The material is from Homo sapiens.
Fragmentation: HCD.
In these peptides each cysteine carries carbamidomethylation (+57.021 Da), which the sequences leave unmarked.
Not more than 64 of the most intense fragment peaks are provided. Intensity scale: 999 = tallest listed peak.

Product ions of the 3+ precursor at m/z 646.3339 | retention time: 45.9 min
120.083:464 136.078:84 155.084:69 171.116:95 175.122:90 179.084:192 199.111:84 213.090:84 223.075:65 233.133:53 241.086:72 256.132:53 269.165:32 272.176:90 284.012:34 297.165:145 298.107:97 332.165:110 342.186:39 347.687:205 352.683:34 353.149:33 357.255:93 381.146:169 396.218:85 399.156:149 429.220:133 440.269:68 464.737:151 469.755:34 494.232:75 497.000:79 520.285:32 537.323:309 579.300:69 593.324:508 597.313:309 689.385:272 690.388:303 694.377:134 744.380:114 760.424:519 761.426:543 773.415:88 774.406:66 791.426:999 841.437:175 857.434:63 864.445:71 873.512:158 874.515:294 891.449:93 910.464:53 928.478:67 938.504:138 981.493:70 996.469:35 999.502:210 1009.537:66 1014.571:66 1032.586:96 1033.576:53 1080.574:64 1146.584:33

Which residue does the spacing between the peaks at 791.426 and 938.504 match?
A gap of 147.078 fits phenylalanine (F), residue mass 147.068.

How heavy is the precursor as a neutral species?
Mass (neutral) 1935.980 Da, computed as (m/z − 1.00728) × 3.

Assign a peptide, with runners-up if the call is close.
#1 PGTPPFPYAAFPTPSHPR	0.99

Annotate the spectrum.
791.43: y7+
593.32: y5+
120.08: imm(F)
597.31: b6+
999.50: b10+
347.69: y6++
841.44: y15++
297.17: y5++
938.50: y8+
694.38: y6+
744.38: y13++
332.17: internal PYA
171.12: internal TP-CO
175.12: y1+
272.18: y2+
773.42: y7-H2O+
396.22: y7++
199.11: internal TP
136.08: imm(Y)
981.49: b10-H2O+
155.08: b2+
579.30: b6-H2O+
928.48: b9+
774.41: y7-NH3+
1009.54: y9+
1080.57: y10+
857.43: b8+
256.13: b3+
910.46: b9-H2O+
342.19: internal PPF
469.76: y8++
1146.58: b11+

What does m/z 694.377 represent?
The peak at m/z 694.377 comes from y6+, that is, the last 6 residues (TPSHPR), charge 1+.

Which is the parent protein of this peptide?
Kin of IRRE-like protein 2 (KIRREL2, Q6UWL6), residues 686 to 703.

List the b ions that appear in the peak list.
b2, b3, b6, b8, b9, b10 and b11.